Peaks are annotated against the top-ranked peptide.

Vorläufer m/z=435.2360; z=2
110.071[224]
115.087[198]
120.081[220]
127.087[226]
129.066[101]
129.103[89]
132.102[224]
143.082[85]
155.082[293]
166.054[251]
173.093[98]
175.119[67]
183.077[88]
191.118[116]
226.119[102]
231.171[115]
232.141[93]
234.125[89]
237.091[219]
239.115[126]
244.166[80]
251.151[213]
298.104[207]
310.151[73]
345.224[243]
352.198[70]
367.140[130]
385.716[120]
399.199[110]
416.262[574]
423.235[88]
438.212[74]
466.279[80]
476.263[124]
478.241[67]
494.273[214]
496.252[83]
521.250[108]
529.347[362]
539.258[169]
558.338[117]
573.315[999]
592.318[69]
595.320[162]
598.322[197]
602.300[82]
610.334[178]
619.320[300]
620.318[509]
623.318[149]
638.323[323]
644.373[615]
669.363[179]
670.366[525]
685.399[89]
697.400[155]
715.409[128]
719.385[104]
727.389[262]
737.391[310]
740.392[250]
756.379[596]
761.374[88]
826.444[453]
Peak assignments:
* 175.119 = y1
* 476.263 = y4
* 573.315 = y5
* 670.366 = y6
* 727.389 = y7
* 143.082 = b2
* 115.087 = a2
* 120.081 = F immonium
Match: AAGPPGPFR (prob. 99%)
Modifications: none | Elemental formula: C40H60N12O10 | Monoisotopic mass: 868.4555 Da | Bonds covered: 5 of 8 | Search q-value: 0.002 | Source protein: F-box/LRR-repeat protein 19 (FBXL19, Q6PCT2) | Position in protein: 675-683 | Organism: Homo sapiens | Residues the ladder does not order: G6-F8

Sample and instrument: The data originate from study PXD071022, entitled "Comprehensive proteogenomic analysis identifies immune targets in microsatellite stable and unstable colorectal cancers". Sample organism: Homo sapiens. The spectra come from peptides that were not subjected to protease digestion. For these measurements the instrument was Orbitrap Ascend.